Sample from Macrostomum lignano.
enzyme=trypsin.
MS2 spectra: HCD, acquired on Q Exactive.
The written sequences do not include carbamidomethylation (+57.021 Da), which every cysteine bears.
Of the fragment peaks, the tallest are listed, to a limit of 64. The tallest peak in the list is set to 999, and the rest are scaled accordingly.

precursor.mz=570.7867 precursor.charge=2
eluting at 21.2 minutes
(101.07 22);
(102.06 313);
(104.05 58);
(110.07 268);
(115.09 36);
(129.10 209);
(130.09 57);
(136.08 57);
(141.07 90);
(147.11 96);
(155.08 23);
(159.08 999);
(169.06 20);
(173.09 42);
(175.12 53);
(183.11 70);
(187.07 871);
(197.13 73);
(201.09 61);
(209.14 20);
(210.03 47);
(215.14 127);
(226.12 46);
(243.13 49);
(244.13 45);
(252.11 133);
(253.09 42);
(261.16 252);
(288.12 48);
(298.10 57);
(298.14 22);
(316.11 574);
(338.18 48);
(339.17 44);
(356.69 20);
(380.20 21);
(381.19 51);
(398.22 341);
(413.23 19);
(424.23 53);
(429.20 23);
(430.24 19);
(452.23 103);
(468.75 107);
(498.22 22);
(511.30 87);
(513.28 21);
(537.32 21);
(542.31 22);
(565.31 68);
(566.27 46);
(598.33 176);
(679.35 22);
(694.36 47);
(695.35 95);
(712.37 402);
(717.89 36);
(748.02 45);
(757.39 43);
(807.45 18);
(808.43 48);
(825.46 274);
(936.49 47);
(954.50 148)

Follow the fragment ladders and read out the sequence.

Since the precursor at m/z 570.7867 has charge 2+, its neutral mass is 1139.559 Da.

Series: y; read from: C-terminus; start: water plus a proton (19.018):
y1 147.11: +128.09 = K
y2 261.16: +114.05 = N
y3 398.22: +137.06 = H
y4 511.30: +113.08 = L/I
y5 598.33: +87.03 = S
y6 712.37: +114.04 = N
y7 825.46: +113.09 = L/I
y8 954.50: +129.04 = E
Gap from the last y ion to MH+: 186.07 = a gap, perhaps W, or A + D, or E + G

Start at 1.007 (a proton) and follow the b series from the N-terminus:
b? 187.07: +186.06 = a gap, perhaps W, or A + D, or E + G
b? 316.11: +129.04 = E
b? 429.20: +113.09 = L/I

What the steps support is [186.06]ELNSLHNK; they leave the rest open. L = Leu or Ile.

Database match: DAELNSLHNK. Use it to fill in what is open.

186.06: DA, 186.064 by calculation
Calculated mass 1139.557 Da; observed 1139.559 Da.

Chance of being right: 0.99
Fragment annotation: [(102.06, "Imm-E"), (110.07, "Imm-H"), (129.10, "y1-H2O"), (130.09, "y1-NH3"), (147.11, "y1"), (159.08, "a2"), (169.06, "b2-H2O"), (173.09, "internal AE-CO"), (187.07, "b2"), (201.09, "internal AE"), (215.14, "internal EL-CO"), (243.13, "internal EL"), (244.13, "y2-NH3"), (252.11, "internal HN"), (261.16, "y2"), (288.12, "a3"), (298.10, "b3-H2O"), (316.11, "b3"), (338.18, "internal SLH"), (356.69, "y6++"), (380.20, "y3-H2O"), (381.19, "y3-NH3"), (398.22, "y3"), (413.23, "y7++"), (429.20, "b4"), (452.23, "internal NSLH"), (468.75, "y8-H2O++"), (511.30, "y4"), (513.28, "y9++"), (598.33, "y5"), (695.35, "y6-NH3"), (712.37, "y6"), (807.45, "y7-H2O"), (808.43, "y7-NH3"), (825.46, "y7"), (936.49, "y8-H2O"), (954.50, "y8")]